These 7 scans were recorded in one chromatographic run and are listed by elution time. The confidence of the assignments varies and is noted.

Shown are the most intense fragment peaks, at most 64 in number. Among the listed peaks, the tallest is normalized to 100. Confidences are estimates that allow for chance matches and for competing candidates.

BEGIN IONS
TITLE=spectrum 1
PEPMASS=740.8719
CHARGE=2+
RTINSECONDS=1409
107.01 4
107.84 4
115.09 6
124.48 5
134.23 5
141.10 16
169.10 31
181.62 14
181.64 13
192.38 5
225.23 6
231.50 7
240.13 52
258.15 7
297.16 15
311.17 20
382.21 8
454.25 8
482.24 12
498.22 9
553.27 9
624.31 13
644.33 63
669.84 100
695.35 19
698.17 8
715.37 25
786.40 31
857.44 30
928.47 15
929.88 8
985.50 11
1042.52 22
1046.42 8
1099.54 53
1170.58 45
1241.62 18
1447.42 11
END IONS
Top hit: AAPAAGGGAAAAPAAEEK [99%]
PTMs: none | Monoisotopic mass: 1479.7318 Da | Backbone bonds with an ion: 11 of 17 | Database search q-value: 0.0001 | Peptide ends: one end was not made by the enzyme
Peak labels:
* 115.09 = a2
* 141.10 = int. AP-CO
* 169.10 = int. AP
* 240.13 = b3
* 258.15 = y2-H2O
* 297.16 = int. PAAG
* 311.17 = b4
* 382.21 = b5
* 498.22 = int. PAAEE
* 553.27 = b8
* 624.31 = b9
* 644.33 = y6
* 669.84 = y16^2
* 695.35 = b10
* 715.37 = y7
* 786.40 = y8
* 857.44 = y9
* 928.47 = y10
* 985.50 = y11
* 1042.52 = y12
* 1099.54 = y13
* 1170.58 = y14
* 1241.62 = y15

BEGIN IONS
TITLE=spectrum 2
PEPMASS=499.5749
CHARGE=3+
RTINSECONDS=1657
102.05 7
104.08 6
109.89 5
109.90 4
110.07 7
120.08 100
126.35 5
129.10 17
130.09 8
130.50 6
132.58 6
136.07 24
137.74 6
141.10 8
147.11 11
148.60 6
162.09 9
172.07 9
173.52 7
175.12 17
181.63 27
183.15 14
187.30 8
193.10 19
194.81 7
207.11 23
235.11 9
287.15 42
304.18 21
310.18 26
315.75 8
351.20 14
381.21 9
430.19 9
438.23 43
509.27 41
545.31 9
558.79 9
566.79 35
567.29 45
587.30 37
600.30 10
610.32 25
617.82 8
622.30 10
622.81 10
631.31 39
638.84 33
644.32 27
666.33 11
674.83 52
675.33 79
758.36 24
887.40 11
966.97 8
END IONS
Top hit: FRPADGNETAGAYK [99%]
PTMs: none | Monoisotopic mass: 1495.7056 Da | Backbone bonds with an ion: 10 of 13 | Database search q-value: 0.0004 | Peptide ends: one end was not made by the enzyme
Peak labels:
* 102.05 = immonium E
* 120.08 = immonium F
* 129.10 = y1-H2O
* 130.09 = y1-NH3
* 136.07 = immonium Y
* 147.11 = y1
* 172.07 = int. GN
* 207.11 = int. AY-CO
* 235.11 = int. AY
* 287.15 = b2-NH3
* 304.18 = b2
* 310.18 = y2
* 381.21 = y3
* 438.23 = y4
* 509.27 = y5
* 587.30 = b5
* 610.32 = y6
* 666.33 = y13-H2O^2
* 675.33 = y13^2
* 758.36 = b7
* 887.40 = b8

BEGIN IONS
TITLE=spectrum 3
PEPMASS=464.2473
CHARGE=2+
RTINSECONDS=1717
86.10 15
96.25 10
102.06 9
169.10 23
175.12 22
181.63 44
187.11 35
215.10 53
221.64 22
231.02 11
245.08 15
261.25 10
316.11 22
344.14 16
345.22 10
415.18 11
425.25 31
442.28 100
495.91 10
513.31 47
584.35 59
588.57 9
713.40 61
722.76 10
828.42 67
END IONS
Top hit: VDEAAPGLR [99%]
PTMs: none | Monoisotopic mass: 926.4821 Da | Backbone bonds with an ion: 7 of 8 | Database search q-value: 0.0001 | Peptide ends: one end was not made by the enzyme
Peak labels:
* 86.10 = immonium L/I
* 102.06 = immonium E
* 169.10 = int. AP
* 175.12 = y1
* 187.11 = a2
* 215.10 = b2
* 221.64 = y4^2
* 245.08 = int. DE
* 316.11 = int. DEA
* 344.14 = b3
* 345.22 = y3
* 415.18 = b4
* 425.25 = y4-NH3
* 442.28 = y4
* 513.31 = y5
* 584.35 = y6
* 713.40 = y7
* 828.42 = y8

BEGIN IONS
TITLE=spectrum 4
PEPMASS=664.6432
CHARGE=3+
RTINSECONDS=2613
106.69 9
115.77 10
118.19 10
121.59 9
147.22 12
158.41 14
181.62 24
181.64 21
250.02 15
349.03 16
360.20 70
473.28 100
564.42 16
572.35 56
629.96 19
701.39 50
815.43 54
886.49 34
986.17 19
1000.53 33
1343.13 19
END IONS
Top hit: QTGSGTQSNMNANEVIANR [90%]
PTMs: none | Monoisotopic mass: 1990.9127 Da | Backbone bonds with an ion: 7 of 18 | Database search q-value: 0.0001 | Peptide ends: one end was not made by the enzyme
Peak labels:
* 360.20 = y3
* 473.28 = y4
* 572.35 = y5
* 701.39 = y6
* 815.43 = y7
* 886.49 = y8
* 1000.53 = y9

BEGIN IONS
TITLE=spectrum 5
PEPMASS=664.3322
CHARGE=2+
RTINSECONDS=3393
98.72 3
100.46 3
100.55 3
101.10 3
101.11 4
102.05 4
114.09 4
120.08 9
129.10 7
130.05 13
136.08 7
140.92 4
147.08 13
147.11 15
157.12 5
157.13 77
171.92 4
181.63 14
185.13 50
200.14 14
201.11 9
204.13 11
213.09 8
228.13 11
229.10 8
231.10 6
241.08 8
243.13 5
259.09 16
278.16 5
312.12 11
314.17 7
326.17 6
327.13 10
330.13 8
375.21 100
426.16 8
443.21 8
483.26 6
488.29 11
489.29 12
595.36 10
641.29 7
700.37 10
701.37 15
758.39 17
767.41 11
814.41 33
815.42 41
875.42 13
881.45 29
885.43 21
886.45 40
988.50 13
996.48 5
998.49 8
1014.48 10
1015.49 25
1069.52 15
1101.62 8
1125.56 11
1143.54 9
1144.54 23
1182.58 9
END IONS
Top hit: AIEEAGGPDIPMK [99%]
PTMs: none | Monoisotopic mass: 1326.6490 Da | Backbone bonds with an ion: 9 of 12 | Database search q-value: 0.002 | Peptide ends: one end was not made by the enzyme
Peak labels:
* 102.05 = immonium E
* 129.10 = y1-H2O
* 147.11 = y1
* 157.13 = a2
* 185.13 = b2
* 278.16 = y2
* 312.12 = int. EEA-H2O
* 314.17 = b3
* 326.17 = int. PDI
* 327.13 = int. GGPD
* 330.13 = int. EEA
* 375.21 = y3
* 443.21 = b4
* 488.29 = y4
* 700.37 = y6
* 814.41 = y8
* 885.43 = y9
* 996.48 = y10-H2O
* 1014.48 = y10
* 1143.54 = y11

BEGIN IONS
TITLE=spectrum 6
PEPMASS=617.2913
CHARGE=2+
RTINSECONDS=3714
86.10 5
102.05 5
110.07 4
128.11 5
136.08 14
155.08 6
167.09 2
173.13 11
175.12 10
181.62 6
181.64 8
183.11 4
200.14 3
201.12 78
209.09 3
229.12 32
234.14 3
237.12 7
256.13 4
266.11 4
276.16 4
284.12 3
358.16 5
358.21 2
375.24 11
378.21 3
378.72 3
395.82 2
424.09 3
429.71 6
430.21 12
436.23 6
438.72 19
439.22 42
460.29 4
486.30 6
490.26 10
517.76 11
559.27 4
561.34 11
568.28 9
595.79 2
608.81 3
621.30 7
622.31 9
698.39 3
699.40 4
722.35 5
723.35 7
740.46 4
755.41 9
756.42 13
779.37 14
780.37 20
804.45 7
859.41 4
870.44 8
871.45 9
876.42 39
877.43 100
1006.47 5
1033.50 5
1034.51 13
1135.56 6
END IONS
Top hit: DLEPGTMDSLR [50%]; DLEPGTMDSIR [50%]
Leucine and isoleucine cannot be told apart here.
Peak labels (top candidate):
* 86.10 = immonium L/I
* 102.05 = immonium E
* 175.12 = y1
* 201.12 = a2
* 229.12 = b2
* 256.13 = int. PGT
* 266.11 = int. EPG-H2O
* 284.12 = int. EPG
* 358.16 = b3
* 358.21 = y3-NH3
* 375.24 = y3
* 429.71 = y8-H2O^2
* 438.72 = y8^2
* 490.26 = y4
* 621.30 = y5
* 722.35 = y6
* 779.37 = y7
* 876.42 = y8

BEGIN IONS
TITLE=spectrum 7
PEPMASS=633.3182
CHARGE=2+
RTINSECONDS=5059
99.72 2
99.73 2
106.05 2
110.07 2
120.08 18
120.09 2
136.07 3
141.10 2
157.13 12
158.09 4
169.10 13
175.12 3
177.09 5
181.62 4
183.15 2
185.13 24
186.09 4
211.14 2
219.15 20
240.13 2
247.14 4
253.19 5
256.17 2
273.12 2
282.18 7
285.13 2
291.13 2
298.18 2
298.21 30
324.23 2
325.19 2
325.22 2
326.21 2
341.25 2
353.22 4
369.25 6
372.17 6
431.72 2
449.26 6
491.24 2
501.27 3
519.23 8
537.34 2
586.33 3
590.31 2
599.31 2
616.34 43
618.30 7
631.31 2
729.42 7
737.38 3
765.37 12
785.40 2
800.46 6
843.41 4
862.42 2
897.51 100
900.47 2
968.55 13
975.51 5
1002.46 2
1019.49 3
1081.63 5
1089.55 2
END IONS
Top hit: FVYAHFPINAS [95%]
PTMs: none | Monoisotopic mass: 1264.6241 Da | Backbone bonds with an ion: 8 of 10 | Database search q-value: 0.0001 | Peptide ends: one end was not made by the enzyme
Peak labels:
* 106.05 = y1
* 110.07 = immonium H
* 120.08 = immonium F
* 136.07 = immonium Y
* 177.09 = y2
* 219.15 = a2
* 247.14 = b2
* 273.12 = y3-H2O
* 291.13 = y3
* 325.19 = int. PIN
* 372.17 = int. YAH
* 431.72 = b7^2
* 501.27 = y5
* 519.23 = int. YAHF
* 590.31 = a5
* 618.30 = b5
* 631.31 = y6-NH3
* 737.38 = a6
* 765.37 = b6
* 785.40 = y7
* 862.42 = b7
* 975.51 = b8
* 1002.46 = y9-NH3
* 1019.49 = y9
* 1089.55 = b9

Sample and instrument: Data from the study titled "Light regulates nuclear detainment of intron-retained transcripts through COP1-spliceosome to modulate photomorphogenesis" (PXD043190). The sample originates from Arabidopsis thaliana. Sample details: genotype: DCS1 overexpression (YFP tag); treatment: immunoprecipitation bait DCS1 (YFP tag). Peptides were generated by digestion with trypsin. How were the spectra acquired? On Orbitrap Fusion, using HCD.